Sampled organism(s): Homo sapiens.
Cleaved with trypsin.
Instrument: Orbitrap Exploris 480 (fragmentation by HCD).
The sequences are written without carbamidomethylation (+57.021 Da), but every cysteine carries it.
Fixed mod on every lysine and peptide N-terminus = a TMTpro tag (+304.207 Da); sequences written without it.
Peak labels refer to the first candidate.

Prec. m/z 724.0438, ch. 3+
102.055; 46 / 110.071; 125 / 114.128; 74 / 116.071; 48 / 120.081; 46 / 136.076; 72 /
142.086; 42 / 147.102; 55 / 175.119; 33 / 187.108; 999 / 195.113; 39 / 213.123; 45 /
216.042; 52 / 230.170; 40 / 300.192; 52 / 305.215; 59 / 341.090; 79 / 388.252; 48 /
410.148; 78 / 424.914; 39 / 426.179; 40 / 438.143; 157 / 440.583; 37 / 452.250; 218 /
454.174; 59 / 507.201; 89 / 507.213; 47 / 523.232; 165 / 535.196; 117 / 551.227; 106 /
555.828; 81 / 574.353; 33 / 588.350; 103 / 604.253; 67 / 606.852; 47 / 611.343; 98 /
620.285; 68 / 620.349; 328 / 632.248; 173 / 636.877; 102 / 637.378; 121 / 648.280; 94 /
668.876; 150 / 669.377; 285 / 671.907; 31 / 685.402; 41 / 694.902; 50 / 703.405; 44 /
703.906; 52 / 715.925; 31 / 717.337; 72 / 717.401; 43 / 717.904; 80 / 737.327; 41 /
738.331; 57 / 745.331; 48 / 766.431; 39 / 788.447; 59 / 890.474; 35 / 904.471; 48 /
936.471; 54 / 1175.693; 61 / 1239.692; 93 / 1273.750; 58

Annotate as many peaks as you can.
187.108,y2 +PA
300.192,y3 +L
737.327,y6 +PPY[+79.9663]
452.250,b1 +M[+15.9949]
555.828,b4++ +PEK
1239.692,b5 +E
620.349,b5++
668.876,b6++ +P
717.401,b7++ +P
1175.693,b5-CH4SO
611.343,b5-H2O++
438.143,internal-PPY[+79.9663]
454.174,internal-PY[+79.9663]L
535.196,internal-PPPY[+79.9663]
551.227,internal-PPY[+79.9663]L
632.248,internal-PPPPY[+79.9663]
648.280,internal-PPPY[+79.9663]L
745.331,internal-PPPPY[+79.9663]L
788.447,internal-PEKE
102.055,imm. E
136.076,imm. Y
216.042,imm. Y(ph)
305.215,whole tag

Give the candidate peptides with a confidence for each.
M[+15.9949]PEKEPPPPY[+79.9663]LPA
How sure: secure, 99%
Other contenders: none in contention

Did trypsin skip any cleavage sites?
Yes, 1; the enzyme did not cut after K4.